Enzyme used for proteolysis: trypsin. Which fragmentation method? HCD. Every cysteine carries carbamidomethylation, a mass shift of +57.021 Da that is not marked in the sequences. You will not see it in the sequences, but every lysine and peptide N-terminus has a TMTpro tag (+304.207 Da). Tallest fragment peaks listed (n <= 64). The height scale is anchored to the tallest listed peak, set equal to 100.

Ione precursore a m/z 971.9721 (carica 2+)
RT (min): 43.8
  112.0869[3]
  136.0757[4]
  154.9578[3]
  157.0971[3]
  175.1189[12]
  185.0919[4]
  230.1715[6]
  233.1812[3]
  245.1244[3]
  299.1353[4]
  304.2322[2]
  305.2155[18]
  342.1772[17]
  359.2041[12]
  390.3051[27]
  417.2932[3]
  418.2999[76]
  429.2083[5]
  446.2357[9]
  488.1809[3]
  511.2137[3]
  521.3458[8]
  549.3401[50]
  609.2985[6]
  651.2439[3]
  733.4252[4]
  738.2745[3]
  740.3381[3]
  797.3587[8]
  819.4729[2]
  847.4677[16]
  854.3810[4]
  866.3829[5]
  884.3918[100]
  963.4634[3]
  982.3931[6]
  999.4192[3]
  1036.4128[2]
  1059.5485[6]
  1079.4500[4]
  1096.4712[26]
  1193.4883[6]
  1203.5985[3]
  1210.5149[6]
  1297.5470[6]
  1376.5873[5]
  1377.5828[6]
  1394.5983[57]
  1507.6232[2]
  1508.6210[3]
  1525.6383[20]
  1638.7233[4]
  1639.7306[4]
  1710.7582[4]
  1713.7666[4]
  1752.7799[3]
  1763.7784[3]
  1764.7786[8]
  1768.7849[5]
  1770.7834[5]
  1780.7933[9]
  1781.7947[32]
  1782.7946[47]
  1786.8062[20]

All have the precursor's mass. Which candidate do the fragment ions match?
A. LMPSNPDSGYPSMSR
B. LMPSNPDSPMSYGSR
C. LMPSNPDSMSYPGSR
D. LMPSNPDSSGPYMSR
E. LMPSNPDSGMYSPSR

E, namely LMPSNPDSGMYSPSR.

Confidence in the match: very strong
Peak annotations:
  112.09 imm. R-NH3
  136.08 imm. Y
  157.10 int(PS-CO)
  175.12 y1
  185.09 int(PS)
  245.12 y2-NH3
  299.14 int(PSN)
  305.22 intact tag
  342.18 y3-NH3
  359.20 y3
  390.31 a1
  418.30 b1
  429.21 y4-NH3
  446.24 y4
  488.18 int(PDSGM)
  511.21 int(PSNPD)
  521.35 a2
  549.34 b2
  609.30 y5
  651.24 int(PDSGMY)
  733.43 b4
  740.34 y6
  797.36 y7
  819.47 a5
  847.47 b5
  866.38 y8-H2O
  884.39 y8
  963.46 p-NH3++
  982.39 y9-NH3
  999.42 y9
  1059.55 b7
  1079.45 y10-NH3
  1096.47 y10
  1193.49 y11-NH3
  1203.60 b9
  1210.51 y11
  1297.55 y12
  1376.59 y13-H2O
  1377.58 y13-NH3
  1394.60 y13
  1507.62 y14-H2O
  1508.62 y14-NH3
  1525.64 y14